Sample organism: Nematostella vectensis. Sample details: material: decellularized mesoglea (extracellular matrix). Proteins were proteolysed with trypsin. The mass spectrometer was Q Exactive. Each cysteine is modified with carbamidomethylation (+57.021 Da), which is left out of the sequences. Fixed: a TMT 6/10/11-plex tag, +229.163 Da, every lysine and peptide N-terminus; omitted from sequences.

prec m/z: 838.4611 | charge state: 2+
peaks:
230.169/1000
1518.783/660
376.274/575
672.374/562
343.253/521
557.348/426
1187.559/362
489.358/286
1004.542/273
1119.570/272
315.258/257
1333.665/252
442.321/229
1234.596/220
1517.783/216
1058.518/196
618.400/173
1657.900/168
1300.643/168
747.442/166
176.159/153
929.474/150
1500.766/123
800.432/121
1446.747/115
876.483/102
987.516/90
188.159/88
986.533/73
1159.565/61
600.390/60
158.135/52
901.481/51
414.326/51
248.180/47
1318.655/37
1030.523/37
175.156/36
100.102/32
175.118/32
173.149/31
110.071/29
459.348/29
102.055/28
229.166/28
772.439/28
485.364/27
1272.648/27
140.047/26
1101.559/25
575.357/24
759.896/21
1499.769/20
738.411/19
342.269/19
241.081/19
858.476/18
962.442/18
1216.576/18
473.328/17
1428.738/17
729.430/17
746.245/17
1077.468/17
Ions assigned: 102.055 (immonium E), 230.169 (tag ion), 315.258 (a1), 343.253 (b1), 376.274 (y1), 414.326 (a2), 442.321 (b2), 489.358 (y2), 557.348 (b3), 600.390 (y3-H2O), 618.400 (y3), 672.374 (b4), 729.430 (y4-H2O), 747.442 (y4), 772.439 (a5), 800.432 (b5), 858.476 (y5-H2O), 876.483 (y5), 901.481 (a6), 929.474 (b6), 986.533 (y6-H2O), 987.516 (y6-NH3), 1004.542 (y6), 1030.523 (a7), 1058.518 (b7), 1101.559 (y7-H2O), 1119.570 (y7), 1159.565 (a8), 1187.559 (b8), 1216.576 (y8-H2O), 1234.596 (y8), 1272.648 (a9), 1300.643 (b9), 1333.665 (y9)
Possible sequences:
* LVDDQEEEIK - 99%
Modifications: only the fixed ones; Theoretical neutral mass: 1674.9082 Da; Cleavages seen: 9 of 9; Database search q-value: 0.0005; Protein match: Uncharacterized protein (NEMVEDRAFT_v1g246748, A7SQE6); Residues whose order the peaks leave open: none